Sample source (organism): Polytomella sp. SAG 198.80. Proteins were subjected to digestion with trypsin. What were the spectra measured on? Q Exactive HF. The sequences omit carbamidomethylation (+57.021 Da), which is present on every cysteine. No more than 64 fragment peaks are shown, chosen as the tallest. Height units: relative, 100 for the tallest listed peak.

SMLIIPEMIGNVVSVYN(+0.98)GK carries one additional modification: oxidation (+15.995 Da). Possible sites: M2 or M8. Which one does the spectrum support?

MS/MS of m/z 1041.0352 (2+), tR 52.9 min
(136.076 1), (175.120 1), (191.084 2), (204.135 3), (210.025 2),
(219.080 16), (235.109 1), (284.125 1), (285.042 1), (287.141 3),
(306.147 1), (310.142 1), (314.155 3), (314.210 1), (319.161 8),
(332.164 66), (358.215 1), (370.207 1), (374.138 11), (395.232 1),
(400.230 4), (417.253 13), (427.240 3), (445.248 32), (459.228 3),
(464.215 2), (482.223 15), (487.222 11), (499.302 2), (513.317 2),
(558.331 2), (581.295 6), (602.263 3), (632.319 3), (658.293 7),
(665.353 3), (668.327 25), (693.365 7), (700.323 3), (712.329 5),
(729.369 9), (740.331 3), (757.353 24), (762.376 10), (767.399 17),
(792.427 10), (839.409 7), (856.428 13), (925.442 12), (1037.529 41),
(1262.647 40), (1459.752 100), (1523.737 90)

b3+ at 332.164, b4+ at 445.248 and y14+ at 1523.737 will fit M8 but will not fit M2. The location is M8: SMLIIPEM(+15.99)IGNVVSVYN(+0.98)GK.

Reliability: 98%
Identified fragments: y14-CH4SO+ (1459.752) | y14+ (1523.737) | b3+ (332.164) | y10+ (1037.529) | b4+ (445.248) | y6+ (668.327) | y7+ (767.399) | b2+ (219.080) | y4+ (482.223) | a4+ (417.253) | internal-PEM(+15.99) (374.138) | internal-IPEM(+15.99) (487.222) | y14++ (762.376) | y3+ (319.161) | y5+ (581.295) | b3-H2O+ (314.155) | b4-H2O+ (427.240) | y2+ (204.135) | a2+ (191.084) | y4-H2O+ (464.215) | b5+ (558.331) | internal-MLI (358.215) | imm(Y) (136.076) | internal-GNVV (370.207)